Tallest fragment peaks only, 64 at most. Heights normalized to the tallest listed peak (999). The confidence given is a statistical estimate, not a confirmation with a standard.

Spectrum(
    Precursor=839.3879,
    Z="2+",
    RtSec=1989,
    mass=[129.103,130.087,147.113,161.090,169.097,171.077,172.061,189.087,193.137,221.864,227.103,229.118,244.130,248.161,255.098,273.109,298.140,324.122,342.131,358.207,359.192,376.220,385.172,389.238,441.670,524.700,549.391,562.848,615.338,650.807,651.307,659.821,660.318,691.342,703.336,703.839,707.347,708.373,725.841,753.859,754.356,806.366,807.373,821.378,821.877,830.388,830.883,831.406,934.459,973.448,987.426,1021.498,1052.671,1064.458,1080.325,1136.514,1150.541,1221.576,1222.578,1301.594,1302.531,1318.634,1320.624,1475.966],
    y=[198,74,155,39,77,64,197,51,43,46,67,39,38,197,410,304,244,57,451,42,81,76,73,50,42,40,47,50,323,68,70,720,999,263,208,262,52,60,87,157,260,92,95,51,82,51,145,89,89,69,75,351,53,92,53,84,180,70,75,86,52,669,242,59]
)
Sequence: (+42.01)-ETSPAESKDWEQTK
How sure: very high
Mods: acetylation on the N-terminus | Elemental formula: C71H108N18O29 | Intensity explained: 77% | Protein match: Calreticulin-3 (CALR3, Q96L12) | Protein's organism: Homo sapiens | Measured neutral mass: 1676.761 Da
What each peak is: y1-H2O+ = 129.103, y1-NH3+ = 130.087, y1+ = 147.113, internal PA = 169.097, internal TS-H2O = 171.077, b1+ = 172.061, internal TS = 189.087, internal KD = 244.130, y2+ = 248.161, b2-H2O+ = 255.098, b2+ = 273.109, internal PAE = 298.140, b3-H2O+ = 342.131, y3-H2O+ = 358.207, y3-NH3+ = 359.192, y3+ = 376.220, internal SPAE = 385.172, y11-NH3++ = 651.307, y11++ = 659.821, y11++ isotope = 660.318, y5+ = 691.342, y12++ = 703.336, y12++ isotope = 703.839, y13++ = 753.859, y13++ isotope = 754.356, y6+ = 806.366, y6+ isotope = 807.373, prec-H2O++ = 830.388, y7+ = 934.459, b9+ = 987.426, y8+ = 1021.498, y9+ = 1150.541, y10+ = 1221.576, y10+ isotope = 1222.578, y11-NH3+ = 1301.594, y11+ = 1318.634

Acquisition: The specimen is from Homo sapiens. Digestion: trypsin. These are HCD spectra.